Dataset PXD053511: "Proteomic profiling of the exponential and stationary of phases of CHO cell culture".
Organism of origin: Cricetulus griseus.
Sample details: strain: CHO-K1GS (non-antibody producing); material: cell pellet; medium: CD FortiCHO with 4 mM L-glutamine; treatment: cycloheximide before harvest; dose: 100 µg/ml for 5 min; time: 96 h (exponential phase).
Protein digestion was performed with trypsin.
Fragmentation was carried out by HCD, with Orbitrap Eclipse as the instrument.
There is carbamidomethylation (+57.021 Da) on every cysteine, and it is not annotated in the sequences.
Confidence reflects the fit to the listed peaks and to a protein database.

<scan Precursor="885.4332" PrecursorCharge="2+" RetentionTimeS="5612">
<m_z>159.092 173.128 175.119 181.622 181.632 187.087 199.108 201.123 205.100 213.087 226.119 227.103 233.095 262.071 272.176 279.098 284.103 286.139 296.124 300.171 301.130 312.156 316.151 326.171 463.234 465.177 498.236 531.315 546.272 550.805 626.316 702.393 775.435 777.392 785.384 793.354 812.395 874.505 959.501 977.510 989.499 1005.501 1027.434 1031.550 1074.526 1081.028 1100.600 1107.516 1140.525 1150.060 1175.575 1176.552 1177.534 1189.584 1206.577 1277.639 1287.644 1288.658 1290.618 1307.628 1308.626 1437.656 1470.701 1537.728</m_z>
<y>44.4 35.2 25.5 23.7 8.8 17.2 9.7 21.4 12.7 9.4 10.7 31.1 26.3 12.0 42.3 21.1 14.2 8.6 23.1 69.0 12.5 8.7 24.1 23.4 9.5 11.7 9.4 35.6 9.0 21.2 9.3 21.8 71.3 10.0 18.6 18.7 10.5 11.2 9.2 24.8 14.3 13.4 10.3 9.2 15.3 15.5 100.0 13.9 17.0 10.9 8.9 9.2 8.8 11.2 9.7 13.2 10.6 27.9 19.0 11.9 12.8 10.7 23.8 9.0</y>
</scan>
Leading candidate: LWYTVDKAPDVWNY - 99%
Monoisotopic mass: 1768.8461 Da
Backbone bonds with an ion: 8 of 13
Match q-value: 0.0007
Peptide ends: one end was not made by the enzyme
Explained peaks:
296.124 → y2 +NY
793.354 → y6
1107.516 → y9 +DKA
1206.577 → y10 +V
1307.628 → y11 +T
1470.701 → y12 +Y
300.171 → b2 +LW
463.234 → b3 +Y
977.510 → b8
1189.584 → b10 +PD
1288.658 → b11 +V
279.098 → y2-NH3
465.177 → y3-NH3
546.272 → b4-H2O
959.501 → b8-H2O
272.176 → a2
312.156 → PDV internal
316.151 → TVD internal
498.236 → PDVW internal
159.092 → immonium W
1308.626 → y11 isotope